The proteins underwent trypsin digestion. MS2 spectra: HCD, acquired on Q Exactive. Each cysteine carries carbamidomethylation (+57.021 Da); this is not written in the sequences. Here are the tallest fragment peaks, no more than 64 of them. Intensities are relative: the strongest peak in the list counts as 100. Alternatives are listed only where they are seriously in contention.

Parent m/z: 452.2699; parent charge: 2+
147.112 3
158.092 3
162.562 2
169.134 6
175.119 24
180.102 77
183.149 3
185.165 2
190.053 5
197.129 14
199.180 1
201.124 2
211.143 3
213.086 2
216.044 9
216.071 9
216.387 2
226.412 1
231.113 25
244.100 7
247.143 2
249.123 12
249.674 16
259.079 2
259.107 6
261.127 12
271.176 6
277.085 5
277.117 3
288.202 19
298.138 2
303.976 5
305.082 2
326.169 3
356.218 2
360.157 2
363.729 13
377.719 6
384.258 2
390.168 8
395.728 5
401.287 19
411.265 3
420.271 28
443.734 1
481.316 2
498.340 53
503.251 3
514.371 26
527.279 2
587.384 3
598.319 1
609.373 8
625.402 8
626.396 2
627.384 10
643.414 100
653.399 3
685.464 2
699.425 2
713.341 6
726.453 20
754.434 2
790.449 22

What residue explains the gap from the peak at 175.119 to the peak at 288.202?
The gap is 113.083, which matches leucine or isoleucine (L/I), residue mass 113.084.

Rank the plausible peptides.
LM(ox)ELLLR
Match probability: 99%

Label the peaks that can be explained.
y1+ (175.119) | y2+ (288.202) | y3+ (401.287) | y4+ (514.371) | y5+ (643.414) | y6+ (790.449) | y6++ (395.728) | b2+ (261.127) | b3+ (390.168) | b4+ (503.251) | y1-NH3+ (158.092) | y2-NH3+ (271.176) | y3-NH3+ (384.258) | y5-H2O+ (625.402) | y6-CH4SO+ (726.453) | y6-CH4SO++ (363.729) | b2-CH4SO+ (197.129) | b3-CH4SO+ (326.169) | p-CH4SO++ (420.271) | int. ELL (356.218)

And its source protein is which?
NADPH:adrenodoxin oxidoreductase, mitochondrial (FDXR, P08165), residues 277 to 283.

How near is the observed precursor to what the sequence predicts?
The expected m/z is 452.2702, making the error -0.7 ppm.

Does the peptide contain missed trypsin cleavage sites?
There are none.